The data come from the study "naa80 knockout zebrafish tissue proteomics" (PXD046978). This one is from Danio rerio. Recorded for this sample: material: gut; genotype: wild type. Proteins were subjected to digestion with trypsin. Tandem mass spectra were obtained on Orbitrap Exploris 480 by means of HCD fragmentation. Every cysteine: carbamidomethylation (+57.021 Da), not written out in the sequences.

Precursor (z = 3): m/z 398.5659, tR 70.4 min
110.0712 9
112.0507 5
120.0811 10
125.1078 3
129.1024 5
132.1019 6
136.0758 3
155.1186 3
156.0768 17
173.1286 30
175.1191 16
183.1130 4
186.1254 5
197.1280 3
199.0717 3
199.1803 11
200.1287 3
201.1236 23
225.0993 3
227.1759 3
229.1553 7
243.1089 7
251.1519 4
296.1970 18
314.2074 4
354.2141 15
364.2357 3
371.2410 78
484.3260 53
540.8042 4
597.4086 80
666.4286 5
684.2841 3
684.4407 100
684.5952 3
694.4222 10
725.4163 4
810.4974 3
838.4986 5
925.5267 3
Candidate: INFRPPIISH
Probability correct: 0.85
Close rivals: other [0.15]
Formula: C56H88N16O13
Monoisotopic mass: 1192.6717 Da
Error: +3.5 ppm
Intensity explained: 11%
Organism: Danio rerio
Cleavage: one end was not made by the enzyme
Residues whose order the peaks leave open: N2-P6
Marked peaks: y1 = 156.08, y2 = 243.11, y9(2+) = 540.80, b6 = 725.42, b7 = 838.50, y2-H2O = 225.10, a7 = 810.50, imm(H) = 110.07, imm(F) = 120.08